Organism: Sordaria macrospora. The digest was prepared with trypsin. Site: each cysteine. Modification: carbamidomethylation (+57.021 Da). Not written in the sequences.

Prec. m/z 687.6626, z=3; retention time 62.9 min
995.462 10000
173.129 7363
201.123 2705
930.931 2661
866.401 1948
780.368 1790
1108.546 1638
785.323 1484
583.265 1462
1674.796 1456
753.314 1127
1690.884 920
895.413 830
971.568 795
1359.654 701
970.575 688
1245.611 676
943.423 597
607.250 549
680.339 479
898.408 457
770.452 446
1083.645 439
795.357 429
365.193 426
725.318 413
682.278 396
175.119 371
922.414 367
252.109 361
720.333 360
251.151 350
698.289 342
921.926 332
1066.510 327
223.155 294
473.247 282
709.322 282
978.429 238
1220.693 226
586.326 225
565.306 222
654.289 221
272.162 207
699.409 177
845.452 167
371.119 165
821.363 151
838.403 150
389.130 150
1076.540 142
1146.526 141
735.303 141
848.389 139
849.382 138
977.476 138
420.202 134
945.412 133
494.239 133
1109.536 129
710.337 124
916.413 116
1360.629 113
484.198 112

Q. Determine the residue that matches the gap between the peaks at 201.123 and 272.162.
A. Measured gap 71.039 versus residue mass 71.037: a match to alanine (A).

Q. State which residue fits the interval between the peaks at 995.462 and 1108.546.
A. A gap of 113.084 fits leucine or isoleucine (L/I), residue mass 113.084.

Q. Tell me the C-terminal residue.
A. Arginine (R).

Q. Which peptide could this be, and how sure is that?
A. SLADDSINHLPISDYMNR, probability 99%

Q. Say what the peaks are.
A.
173.129 a2
175.119 y1
201.123 b2
223.155 HL-28 internal
251.151 HL internal
252.109 NH internal
272.162 b3
365.193 INH internal
389.130 ADDS internal
420.202 y3
484.198 b5-18
583.265 y4
698.289 y5
785.323 y6
895.413 y15^2
898.408 y7
921.926 y16-18^2
922.414 y16-17^2
930.931 y16^2
978.429 y8-17
995.462 y8
1066.510 b10
1108.546 y9
1245.611 y10
1359.654 y11
1674.796 y14

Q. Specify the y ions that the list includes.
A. y1, y3, y4, y5, y6, y7, y8, y9, y10, y11, y14, y15 and y16.

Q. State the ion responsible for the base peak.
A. You are looking at y8 at m/z 995.462, which corresponds to the last 8 residues (PISDYMNR), charge 1+.

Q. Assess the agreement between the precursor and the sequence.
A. theoretical_mz=687.6617; error=+1.3 ppm.